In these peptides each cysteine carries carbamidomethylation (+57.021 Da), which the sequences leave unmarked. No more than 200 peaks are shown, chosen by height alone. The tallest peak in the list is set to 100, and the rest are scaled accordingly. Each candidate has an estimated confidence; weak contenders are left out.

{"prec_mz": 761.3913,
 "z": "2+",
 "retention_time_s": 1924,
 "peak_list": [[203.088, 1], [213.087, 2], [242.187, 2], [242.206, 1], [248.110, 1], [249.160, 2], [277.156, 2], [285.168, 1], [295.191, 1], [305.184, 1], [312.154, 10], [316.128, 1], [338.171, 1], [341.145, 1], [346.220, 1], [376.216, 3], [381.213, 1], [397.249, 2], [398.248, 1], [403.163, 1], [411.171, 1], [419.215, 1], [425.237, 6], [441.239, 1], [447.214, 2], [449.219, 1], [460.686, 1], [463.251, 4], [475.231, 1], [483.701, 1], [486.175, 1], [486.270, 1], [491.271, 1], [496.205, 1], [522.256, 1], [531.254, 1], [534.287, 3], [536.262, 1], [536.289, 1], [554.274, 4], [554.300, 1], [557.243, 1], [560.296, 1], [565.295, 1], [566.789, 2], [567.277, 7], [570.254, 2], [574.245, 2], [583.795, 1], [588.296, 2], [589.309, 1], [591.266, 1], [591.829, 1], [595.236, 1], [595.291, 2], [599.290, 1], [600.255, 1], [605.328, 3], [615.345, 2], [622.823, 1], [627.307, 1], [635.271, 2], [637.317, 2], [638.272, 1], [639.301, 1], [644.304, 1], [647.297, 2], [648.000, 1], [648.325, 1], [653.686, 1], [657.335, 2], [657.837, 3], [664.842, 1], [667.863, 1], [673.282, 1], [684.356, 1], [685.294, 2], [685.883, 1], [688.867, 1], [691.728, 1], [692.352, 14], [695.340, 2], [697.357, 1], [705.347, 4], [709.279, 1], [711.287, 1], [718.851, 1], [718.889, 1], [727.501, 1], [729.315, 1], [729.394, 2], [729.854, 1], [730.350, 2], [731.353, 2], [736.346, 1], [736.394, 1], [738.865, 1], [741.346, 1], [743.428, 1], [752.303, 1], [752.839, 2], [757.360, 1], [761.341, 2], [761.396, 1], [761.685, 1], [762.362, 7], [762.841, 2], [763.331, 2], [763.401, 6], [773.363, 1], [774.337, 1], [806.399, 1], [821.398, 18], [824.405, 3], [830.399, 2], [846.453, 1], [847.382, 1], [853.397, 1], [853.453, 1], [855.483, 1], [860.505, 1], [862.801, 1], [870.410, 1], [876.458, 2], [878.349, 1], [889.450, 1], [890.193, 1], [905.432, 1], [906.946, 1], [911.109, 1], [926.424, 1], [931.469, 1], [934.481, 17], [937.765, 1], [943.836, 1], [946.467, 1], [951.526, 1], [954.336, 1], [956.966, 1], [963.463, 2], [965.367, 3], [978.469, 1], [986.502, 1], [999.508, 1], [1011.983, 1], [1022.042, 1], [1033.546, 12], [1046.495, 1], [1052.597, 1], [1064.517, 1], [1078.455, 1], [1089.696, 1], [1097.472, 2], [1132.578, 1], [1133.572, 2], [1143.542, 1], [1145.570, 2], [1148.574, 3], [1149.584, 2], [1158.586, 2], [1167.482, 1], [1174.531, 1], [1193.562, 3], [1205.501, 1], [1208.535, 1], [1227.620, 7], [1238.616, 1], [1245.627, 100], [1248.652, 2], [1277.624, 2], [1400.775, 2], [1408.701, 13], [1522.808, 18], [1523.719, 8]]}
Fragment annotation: 305.184: y3 +TGK; 376.216: y4 +A; 463.251: y5 +S; 534.287: y6 +A; 605.328: y7 +A; 692.352: y8 +S; 821.398: y9 +E; 934.481: y10 +I; 1033.546: y11 +V; 1148.574: y12 +D; 1245.627: y13 +P; 1408.701: y14 +Y; 277.156: b2 +IY; 588.296: b5 +PDV; 338.171: y8-NH3++; 1227.620: y13-H2O; 249.160: a2; 213.087: int. PD; 312.154: int. PDV; 425.237: int. PDVI; 1149.584: y12 isotope
First choice: IYPDVIESAASATGK
Probability: 99%
Competing matches: -
Mods: none; Molecular formula: C67H108N16O24; Mass error: -2.8 ppm; Explained intensity: 48%; Measured neutral mass: 1520.768 Da; Stretches of unproven order: T13-K15

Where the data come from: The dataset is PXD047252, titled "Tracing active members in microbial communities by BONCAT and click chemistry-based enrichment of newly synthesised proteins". The study's record names Saccharomyces cerevisiae and Escherichia coli str. K-12 substr. W3110. Recorded for this sample: extract: newly synthesised protein eluate (amino acid-blocked streptavidin beads). The peptides result from digestion with trypsin. For these measurements the instrument was Bruker Daltonics timsTOF series.